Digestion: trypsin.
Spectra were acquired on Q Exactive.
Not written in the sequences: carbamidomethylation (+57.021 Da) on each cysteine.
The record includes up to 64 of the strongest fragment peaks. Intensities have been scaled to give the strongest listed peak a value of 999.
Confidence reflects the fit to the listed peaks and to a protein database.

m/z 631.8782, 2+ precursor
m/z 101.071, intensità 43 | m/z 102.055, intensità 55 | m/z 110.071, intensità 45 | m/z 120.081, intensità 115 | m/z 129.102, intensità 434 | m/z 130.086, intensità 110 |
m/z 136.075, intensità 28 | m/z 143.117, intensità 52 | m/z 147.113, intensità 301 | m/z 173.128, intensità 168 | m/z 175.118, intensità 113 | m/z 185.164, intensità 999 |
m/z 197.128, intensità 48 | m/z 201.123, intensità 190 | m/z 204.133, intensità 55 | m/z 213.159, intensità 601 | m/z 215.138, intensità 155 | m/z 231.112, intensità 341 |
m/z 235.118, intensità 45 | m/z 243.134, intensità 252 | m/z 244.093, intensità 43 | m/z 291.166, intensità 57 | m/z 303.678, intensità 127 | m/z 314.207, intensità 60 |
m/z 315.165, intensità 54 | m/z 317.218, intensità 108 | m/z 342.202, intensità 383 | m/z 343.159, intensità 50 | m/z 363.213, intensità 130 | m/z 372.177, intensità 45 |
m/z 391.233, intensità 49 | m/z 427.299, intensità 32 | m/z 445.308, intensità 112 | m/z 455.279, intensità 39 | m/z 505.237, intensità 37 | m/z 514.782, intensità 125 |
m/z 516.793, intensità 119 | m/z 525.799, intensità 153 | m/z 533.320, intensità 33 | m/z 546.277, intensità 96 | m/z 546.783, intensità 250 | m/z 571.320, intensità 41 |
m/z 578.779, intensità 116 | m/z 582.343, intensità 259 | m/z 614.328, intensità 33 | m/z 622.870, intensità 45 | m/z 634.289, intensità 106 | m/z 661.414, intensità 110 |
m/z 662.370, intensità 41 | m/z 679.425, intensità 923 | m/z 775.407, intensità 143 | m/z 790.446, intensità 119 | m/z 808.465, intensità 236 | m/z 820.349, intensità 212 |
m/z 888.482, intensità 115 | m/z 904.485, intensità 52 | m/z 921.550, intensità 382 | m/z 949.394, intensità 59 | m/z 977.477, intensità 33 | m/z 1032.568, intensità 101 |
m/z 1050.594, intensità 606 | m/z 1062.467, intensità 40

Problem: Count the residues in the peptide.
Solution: Number of residues: 11.

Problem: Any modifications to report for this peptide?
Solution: No reportable modification.

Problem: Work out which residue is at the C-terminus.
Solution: Lysine (K).

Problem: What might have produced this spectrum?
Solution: VLELEPHKGIK, 99%

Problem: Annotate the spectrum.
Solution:
- 102.055: E immonium
- 110.071: H immonium
- 129.102: y1-H2O+
- 130.086: y1-NH3+
- 147.113: y1+
- 185.164: a2+
- 213.159: b2+
- 215.138: internal LE-CO
- 235.118: internal PH
- 243.134: internal LE
- 314.207: a3+
- 317.218: y3+
- 342.202: b3+
- 363.213: internal PHK
- 372.177: internal ELE
- 427.299: y4-H2O+
- 445.308: y4+
- 516.793: y9-H2O++
- 525.799: y9++
- 533.320: internal PHKGI
- 582.343: y10++
- 622.870: parent-H2O++
- 679.425: y6+
- 808.465: y7+
- 921.550: y8+
- 1050.594: y9+

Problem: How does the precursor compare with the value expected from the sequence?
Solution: The expected m/z is 631.8770, making the error +1.9 ppm.

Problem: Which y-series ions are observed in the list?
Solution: y1, y3, y4, y6, y7, y8, y9 and y10.